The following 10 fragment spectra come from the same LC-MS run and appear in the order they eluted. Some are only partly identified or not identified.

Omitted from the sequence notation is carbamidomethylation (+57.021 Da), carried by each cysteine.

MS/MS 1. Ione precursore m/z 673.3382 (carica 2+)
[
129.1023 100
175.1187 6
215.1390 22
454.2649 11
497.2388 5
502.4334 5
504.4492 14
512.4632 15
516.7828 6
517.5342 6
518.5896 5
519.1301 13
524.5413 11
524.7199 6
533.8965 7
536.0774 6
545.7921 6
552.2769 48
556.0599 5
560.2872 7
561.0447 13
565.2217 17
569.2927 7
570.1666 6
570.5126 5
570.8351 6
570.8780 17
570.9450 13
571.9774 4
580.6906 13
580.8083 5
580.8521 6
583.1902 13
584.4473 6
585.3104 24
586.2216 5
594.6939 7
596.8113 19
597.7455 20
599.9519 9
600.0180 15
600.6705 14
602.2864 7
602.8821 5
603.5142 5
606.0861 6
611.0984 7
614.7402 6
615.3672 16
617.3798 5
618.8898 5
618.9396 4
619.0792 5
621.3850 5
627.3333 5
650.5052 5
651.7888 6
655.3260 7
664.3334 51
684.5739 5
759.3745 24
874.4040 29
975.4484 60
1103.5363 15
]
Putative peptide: ELKTDSSPNQAR (fairly confident, 95%)
Explained intensity: 36%
Bonds covered: 6 of 11
Source protein: Polypyrimidine tract-binding protein 1 (Ptbp1, P17225)
Measured neutral mass: 1344.662 Da
Fragment matches:
[
129.1023 100 ?
175.1187 6 y1
215.1390 22 a2
454.2649 11 b4-H2O
497.2388 5 ?
502.4334 5 ?
504.4492 14 ?
512.4632 15 ?
516.7828 6 ?
517.5342 6 ?
518.5896 5 ?
519.1301 13 ?
524.5413 11 ?
524.7199 6 ?
533.8965 7 ?
536.0774 6 ?
545.7921 6 ?
552.2769 48 y10^2
556.0599 5 ?
560.2872 7 ?
561.0447 13 ?
565.2217 17 ?
569.2927 7 b5-H2O
570.1666 6 ?
570.5126 5 ?
570.8351 6 ?
570.8780 17 ?
570.9450 13 ?
571.9774 4 ?
580.6906 13 ?
580.8083 5 ?
580.8521 6 ?
583.1902 13 ?
584.4473 6 ?
585.3104 24 y5
586.2216 5 ?
594.6939 7 ?
596.8113 19 ?
597.7455 20 ?
599.9519 9 ?
600.0180 15 ?
600.6705 14 ?
602.2864 7 ?
602.8821 5 ?
603.5142 5 ?
606.0861 6 ?
611.0984 7 ?
614.7402 6 ?
615.3672 16 ?
617.3798 5 ?
618.8898 5 ?
618.9396 4 ?
619.0792 5 ?
621.3850 5 ?
627.3333 5 ?
650.5052 5 ?
651.7888 6 ?
655.3260 7 ?
664.3334 51 precursor-H2O^2
684.5739 5 ?
759.3745 24 y7
874.4040 29 y8
975.4484 60 y9
1103.5363 15 y10
]

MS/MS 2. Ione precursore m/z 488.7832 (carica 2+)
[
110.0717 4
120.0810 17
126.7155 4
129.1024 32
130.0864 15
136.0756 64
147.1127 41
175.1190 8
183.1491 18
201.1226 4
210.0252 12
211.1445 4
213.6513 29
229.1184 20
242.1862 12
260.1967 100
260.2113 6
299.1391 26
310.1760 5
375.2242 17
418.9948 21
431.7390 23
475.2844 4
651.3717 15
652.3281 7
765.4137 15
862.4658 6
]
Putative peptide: no reliable match
Measured neutral mass: 975.552 Da

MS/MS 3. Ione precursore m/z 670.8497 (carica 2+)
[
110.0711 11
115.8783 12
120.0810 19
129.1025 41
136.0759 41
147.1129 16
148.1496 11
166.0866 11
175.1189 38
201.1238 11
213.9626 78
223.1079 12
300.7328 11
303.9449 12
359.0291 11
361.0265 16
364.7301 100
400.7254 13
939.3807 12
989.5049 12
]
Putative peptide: unknown
Measured neutral mass: 1339.685 Da

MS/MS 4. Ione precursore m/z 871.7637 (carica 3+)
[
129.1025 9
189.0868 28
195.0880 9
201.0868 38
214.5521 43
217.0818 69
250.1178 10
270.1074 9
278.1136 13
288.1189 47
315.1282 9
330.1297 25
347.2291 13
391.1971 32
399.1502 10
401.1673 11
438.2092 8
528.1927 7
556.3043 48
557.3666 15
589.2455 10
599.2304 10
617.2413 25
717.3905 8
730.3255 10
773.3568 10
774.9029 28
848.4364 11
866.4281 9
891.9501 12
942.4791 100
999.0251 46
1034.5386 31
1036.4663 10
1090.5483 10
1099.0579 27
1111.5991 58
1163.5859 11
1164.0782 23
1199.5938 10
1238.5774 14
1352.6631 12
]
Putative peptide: SEAEEAITSFNGHKPPGSSEPITVK as its M+1 isotope (fairly confident, 90%)
Explained intensity: 44%
Bonds covered: 8 of 24
Measured neutral mass: 2612.269 Da (M+1 peak)
Fragment matches:
[
129.1025 9 y1-H2O
189.0868 28 a2
195.0880 9 ?
201.0868 38 ?
214.5521 43 ?
217.0818 69 b2
250.1178 10 ?
270.1074 9 b3-H2O
278.1136 13 ?
288.1189 47 b3
315.1282 9 ?
330.1297 25 int(EAE)
347.2291 13 y3
391.1971 32 ?
399.1502 10 b4-H2O
401.1673 11 int(AEEA)
438.2092 8 ?
528.1927 7 b5-H2O
556.3043 48 y11^2
557.3666 15 y5
589.2455 10 a6
599.2304 10 b6-H2O
617.2413 25 b6
717.3905 8 y14^2
730.3255 10 b7
773.3568 10 ?
774.9029 28 ?
848.4364 11 ?
866.4281 9 ?
891.9501 12 ?
942.4791 100 ?
999.0251 46 ?
1034.5386 31 ?
1036.4663 10 ?
1090.5483 10 ?
1099.0579 27 ?
1111.5991 58 y11
1163.5859 11 ?
1164.0782 23 ?
1199.5938 10 ?
1238.5774 14 ?
1352.6631 12 ?
]

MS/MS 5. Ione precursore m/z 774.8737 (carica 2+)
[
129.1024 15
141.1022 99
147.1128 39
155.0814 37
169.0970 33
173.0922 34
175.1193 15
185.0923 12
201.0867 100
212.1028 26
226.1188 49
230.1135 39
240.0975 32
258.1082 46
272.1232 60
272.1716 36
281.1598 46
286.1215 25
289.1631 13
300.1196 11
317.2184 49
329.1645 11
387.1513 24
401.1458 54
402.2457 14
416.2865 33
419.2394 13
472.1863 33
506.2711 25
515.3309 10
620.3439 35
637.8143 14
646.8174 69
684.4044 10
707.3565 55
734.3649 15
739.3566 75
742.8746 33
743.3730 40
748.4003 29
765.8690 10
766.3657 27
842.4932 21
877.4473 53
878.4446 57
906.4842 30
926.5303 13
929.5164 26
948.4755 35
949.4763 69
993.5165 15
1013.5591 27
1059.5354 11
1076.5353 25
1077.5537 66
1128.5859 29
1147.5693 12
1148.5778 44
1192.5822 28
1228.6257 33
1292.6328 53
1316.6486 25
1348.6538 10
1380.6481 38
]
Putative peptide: none found
Measured neutral mass: 1547.733 Da

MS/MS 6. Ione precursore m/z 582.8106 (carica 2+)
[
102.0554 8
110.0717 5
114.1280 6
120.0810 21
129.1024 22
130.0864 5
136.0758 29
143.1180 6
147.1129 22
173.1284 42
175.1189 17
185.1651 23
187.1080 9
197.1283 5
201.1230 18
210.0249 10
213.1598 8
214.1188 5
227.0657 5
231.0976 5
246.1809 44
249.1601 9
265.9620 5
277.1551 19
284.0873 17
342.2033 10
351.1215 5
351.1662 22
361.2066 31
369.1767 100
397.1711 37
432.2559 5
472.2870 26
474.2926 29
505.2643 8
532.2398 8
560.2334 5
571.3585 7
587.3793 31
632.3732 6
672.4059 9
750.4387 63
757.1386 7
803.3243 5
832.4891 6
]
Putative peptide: no reliable match
Measured neutral mass: 1163.607 Da

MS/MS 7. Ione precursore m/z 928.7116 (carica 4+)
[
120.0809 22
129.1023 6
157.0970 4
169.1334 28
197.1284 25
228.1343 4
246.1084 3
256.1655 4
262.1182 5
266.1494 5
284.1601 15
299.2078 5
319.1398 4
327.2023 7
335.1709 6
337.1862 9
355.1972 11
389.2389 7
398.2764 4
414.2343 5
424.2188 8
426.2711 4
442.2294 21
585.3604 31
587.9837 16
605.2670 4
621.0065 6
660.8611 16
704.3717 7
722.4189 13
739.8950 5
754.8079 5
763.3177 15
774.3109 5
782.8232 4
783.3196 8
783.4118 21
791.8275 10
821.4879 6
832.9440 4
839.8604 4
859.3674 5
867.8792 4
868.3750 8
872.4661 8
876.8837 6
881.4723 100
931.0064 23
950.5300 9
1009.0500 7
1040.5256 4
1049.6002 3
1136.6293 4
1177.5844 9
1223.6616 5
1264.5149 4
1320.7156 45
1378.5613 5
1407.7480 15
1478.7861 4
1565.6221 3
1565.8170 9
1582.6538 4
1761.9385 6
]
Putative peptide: GTGFNQNNGTGSENFGLGVVPVSASPSSVEVHPVLEK (confident, 99%)
Explained intensity: 82%
Bonds covered: 20 of 36
Source protein: YTH domain-containing family protein 3 (Ythdf3, Q8BYK6)
Measured neutral mass: 3710.817 Da
Fragment matches:
[
120.0809 22 Imm-F
129.1023 6 y1-H2O
157.0970 4 int(GV)
169.1334 28 int(VP-CO)
197.1284 25 int(VP)
228.1343 4 int(GLG)
246.1084 3 int(TGS)
256.1655 4 int(GVV)
262.1182 5 int(FN)
266.1494 5 int(PVS-H2O)
284.1601 15 int(PVS)
299.2078 5 ?
319.1398 4 int(GFN)
327.2023 7 int(GLGV)
335.1709 6 ?
337.1862 9 ?
355.1972 11 int(PVSA)
389.2389 7 y3
398.2764 4 ?
414.2343 5 ?
424.2188 8 ?
426.2711 4 ?
442.2294 21 int(PVSAS)
585.3604 31 y5
587.9837 16 y17^3
605.2670 4 b6
621.0065 6 y18^3
660.8611 16 y12^2
704.3717 7 y13^2
722.4189 13 y6
739.8950 5 y14^2
754.8079 5 ?
763.3177 15 ?
774.3109 5 ?
782.8232 4 ?
783.3196 8 ?
783.4118 21 y15^2
791.8275 10 ?
821.4879 6 y7
832.9440 4 y16^2
839.8604 4 ?
859.3674 5 ?
867.8792 4 ?
868.3750 8 ?
872.4661 8 y17-H2O^2
876.8837 6 ?
881.4723 100 y17^2
931.0064 23 y18^2
950.5300 9 y8
1009.0500 7 y20^2
1040.5256 4 ?
1049.6002 3 y9
1136.6293 4 y10
1177.5844 9 ?
1223.6616 5 y11
1264.5149 4 b13
1320.7156 45 y12
1378.5613 5 b14
1407.7480 15 y13
1478.7861 4 y14
1565.6221 3 b16-NH3
1565.8170 9 y15
1582.6538 4 b16
1761.9385 6 y17
]

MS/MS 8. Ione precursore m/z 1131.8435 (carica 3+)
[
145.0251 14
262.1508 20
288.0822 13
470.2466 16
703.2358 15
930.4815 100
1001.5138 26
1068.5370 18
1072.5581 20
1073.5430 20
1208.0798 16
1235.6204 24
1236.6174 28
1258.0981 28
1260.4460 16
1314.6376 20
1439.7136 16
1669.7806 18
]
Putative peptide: not identified
Measured neutral mass: 3392.509 Da

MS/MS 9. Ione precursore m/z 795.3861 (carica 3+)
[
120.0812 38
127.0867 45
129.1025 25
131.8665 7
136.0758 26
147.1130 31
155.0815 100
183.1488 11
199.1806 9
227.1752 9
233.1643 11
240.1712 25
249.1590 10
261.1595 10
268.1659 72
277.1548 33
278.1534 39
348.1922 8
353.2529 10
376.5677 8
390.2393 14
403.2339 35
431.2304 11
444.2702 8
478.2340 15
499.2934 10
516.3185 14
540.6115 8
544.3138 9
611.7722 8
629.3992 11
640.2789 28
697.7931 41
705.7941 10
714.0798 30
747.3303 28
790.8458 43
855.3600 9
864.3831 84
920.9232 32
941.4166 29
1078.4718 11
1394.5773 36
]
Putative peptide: unknown
Measured neutral mass: 2383.136 Da

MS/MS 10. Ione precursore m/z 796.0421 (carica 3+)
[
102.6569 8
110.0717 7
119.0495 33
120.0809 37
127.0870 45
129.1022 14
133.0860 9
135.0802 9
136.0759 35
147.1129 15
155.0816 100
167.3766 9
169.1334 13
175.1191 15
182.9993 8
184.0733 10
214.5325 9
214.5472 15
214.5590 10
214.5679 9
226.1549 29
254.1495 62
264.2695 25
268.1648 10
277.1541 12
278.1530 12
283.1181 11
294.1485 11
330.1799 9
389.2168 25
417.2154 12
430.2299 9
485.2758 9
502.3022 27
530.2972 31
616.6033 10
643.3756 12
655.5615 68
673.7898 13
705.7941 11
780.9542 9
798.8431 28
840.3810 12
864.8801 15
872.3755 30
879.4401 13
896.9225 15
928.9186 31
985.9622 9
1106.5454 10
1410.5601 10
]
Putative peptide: no peptide assigned
Measured neutral mass: 2385.104 Da

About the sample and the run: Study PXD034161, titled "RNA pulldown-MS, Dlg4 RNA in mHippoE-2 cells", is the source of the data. Sampled organism(s): Mus musculus. Sample conditions: strain: mHippoE-2; material: hippocampal cell line lysate; extract: RNA pulldown, streptavidin-agarose, biotin elution. Enzyme: trypsin. Instrument of acquisition: Q Exactive HF.